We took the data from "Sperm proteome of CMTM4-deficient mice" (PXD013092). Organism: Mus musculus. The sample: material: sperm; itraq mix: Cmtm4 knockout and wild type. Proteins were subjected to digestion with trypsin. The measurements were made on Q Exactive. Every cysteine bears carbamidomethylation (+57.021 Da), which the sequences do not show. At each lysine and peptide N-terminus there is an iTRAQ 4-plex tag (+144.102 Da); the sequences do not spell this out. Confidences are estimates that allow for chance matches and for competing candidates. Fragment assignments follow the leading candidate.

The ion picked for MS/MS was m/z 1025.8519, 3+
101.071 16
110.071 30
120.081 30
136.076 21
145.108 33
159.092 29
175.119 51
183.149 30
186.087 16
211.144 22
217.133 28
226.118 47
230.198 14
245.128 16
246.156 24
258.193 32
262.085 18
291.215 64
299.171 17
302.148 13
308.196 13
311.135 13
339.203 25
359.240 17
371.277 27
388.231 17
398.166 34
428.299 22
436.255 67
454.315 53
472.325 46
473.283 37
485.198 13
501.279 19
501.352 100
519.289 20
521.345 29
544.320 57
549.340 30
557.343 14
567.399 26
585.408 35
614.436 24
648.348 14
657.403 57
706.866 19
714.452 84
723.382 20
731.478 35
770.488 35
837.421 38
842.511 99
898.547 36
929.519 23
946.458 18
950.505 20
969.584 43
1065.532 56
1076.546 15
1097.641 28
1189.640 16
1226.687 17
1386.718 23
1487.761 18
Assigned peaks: 842.511 -> b6; 714.452 -> b5; 657.403 -> y6; 544.320 -> y5; 454.315 -> b3-18; 175.119 -> y1; 226.118 -> int. QP; 472.325 -> b3; 969.584 -> y9; 473.283 -> y4; 898.547 -> y8; 585.408 -> b4; 770.488 -> y7; 398.166 -> int. PQGD; 145.108 -> cleaved tag; 258.193 -> b1; 1097.641 -> y10; 371.277 -> b2; 567.399 -> b4-18; 246.156 -> y2; 1386.718 -> y12; 1487.761 -> y13; 262.085 -> int. TC; 1226.687 -> y11; 299.171 -> int. LAN; 359.240 -> y3; 186.087 -> int. QG; 101.071 -> Q immonium; 230.198 -> a1; 485.198 -> int. PQGDS
Plausible peptides:
1. LLTLEQPQGDSMMTCEQAQLLANLAR 0.99
Monoisotopic mass: 3074.5321 Da | Cleavages seen: 19 of 25 | Taxon: Mus musculus | Precursor neutral mass: 3074.534 Da | Residues the ladder does not order: P7-M13